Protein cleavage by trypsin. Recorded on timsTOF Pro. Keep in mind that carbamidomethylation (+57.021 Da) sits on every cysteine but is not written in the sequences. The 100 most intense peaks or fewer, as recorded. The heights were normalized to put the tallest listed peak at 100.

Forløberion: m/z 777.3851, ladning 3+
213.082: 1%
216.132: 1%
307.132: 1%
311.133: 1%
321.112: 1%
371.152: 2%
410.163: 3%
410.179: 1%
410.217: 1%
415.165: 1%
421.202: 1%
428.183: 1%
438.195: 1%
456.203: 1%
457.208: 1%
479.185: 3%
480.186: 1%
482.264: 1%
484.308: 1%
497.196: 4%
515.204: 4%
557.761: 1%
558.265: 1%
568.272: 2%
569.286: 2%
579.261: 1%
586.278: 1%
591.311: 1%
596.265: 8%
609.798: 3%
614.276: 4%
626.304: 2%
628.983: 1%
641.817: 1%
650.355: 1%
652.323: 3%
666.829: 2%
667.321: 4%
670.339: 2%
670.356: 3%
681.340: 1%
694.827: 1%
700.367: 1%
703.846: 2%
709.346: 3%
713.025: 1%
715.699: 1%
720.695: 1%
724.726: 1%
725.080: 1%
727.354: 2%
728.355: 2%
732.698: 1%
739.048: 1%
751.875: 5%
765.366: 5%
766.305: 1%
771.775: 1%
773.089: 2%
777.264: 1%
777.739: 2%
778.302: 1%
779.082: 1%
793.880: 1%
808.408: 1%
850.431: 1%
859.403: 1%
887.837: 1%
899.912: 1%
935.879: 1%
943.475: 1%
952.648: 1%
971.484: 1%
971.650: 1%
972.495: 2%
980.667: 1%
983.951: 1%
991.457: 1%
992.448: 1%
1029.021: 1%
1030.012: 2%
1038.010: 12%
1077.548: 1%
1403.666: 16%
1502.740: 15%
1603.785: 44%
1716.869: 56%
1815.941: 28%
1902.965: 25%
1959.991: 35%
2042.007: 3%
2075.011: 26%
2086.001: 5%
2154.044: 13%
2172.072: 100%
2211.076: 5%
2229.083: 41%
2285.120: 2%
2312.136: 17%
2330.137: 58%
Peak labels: 2172.072 -> y20, 2330.137 -> prec, 1716.869 -> y15, 1603.785 -> y14, 2229.083 -> y21, 1959.991 -> y18, 1815.941 -> y16, 2075.011 -> y19, 1902.965 -> y17, 1403.666 -> y12, 1502.740 -> y13, 2154.044 -> y20-H2O, 1038.010 -> y19++, 596.265 -> b7-H2O, 751.875 -> y13++, 765.366 -> y6, 2211.076 -> y21-H2O, 614.276 -> b7, 515.204 -> b6, 497.196 -> b6-H2O, 670.356 -> b14++, 609.798 -> y10++, 410.163 -> b5-H2O, 709.346 -> b8-H2O, 727.354 -> b8, 371.152 -> b4, 666.829 -> y11++, 569.286 -> int(PDGSVL), 728.355 -> b8 isotope, 991.457 -> y8, 586.278 -> a7, 943.475 -> y17-NH3++, 1029.021 -> y19-H2O++, 971.484 -> y18-H2O++, 428.183 -> b5, 850.431 -> y15-NH3++, 1077.548 -> y20-H2O++, 793.880 -> y14-NH3++
Match: TGPDGSVLTVANARPENQGQYR
Probability: 99%
Modifications: none | Mass error: -3.3 ppm | Protein match: Basement membrane-specific heparan sulfate proteoglycan core protein-like (LOC116042808, A0A8C9YEX3) | Order not fixed by the main ion series: A13-R14, P15-E16, N17-R22